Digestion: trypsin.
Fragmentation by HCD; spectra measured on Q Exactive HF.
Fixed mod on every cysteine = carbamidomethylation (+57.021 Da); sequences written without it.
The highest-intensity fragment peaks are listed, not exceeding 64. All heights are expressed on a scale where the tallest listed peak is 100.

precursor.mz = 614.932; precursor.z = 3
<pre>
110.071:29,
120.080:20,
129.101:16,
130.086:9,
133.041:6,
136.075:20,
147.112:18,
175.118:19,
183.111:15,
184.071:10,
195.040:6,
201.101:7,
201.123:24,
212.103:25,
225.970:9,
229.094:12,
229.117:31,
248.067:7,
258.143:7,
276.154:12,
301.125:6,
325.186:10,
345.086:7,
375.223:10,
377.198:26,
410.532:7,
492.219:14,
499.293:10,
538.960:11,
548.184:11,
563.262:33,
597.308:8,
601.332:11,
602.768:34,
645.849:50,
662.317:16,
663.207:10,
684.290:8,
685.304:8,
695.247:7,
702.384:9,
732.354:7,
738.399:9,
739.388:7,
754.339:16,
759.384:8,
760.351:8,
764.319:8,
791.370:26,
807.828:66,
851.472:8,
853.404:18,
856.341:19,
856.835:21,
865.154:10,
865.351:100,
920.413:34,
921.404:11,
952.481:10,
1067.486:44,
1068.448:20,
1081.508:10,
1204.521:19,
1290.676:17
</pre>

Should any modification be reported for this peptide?
None to report.

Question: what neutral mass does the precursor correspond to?
Evaluating 3 × (m/z − 1.00728) gives 1841.774 Da.

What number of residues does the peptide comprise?
It contains 15 residues.

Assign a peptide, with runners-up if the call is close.
IDSCYHFEEVADAMR
P(correct): 0.99
Other candidates: -

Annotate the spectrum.
110.071 imm(H) | 120.080 imm(F) | 133.041 imm(C(cam)) | 136.075 imm(Y) | 175.118 y1+ | 201.123 a2+ | 229.117 b2+ | 248.067 int(SC) | 377.198 y3+ | 492.219 y4+ | 563.262 y5+ | 602.768 y10++ | 662.317 y6+ | 764.319 y12++ | 791.370 y7+ | 807.828 y13++ | 856.341 y14-H2O++ | 856.835 y14-NH3++ | 865.351 y14++ | 920.413 y8+ | 1067.486 y9+ | 1204.521 y10+

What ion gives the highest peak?
What appears at m/z 865.351 is y14++, namely the last 14 residues (DSCYHFEEVADAMR), charge 2+.

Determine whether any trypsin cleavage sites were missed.
Missed sites: 0.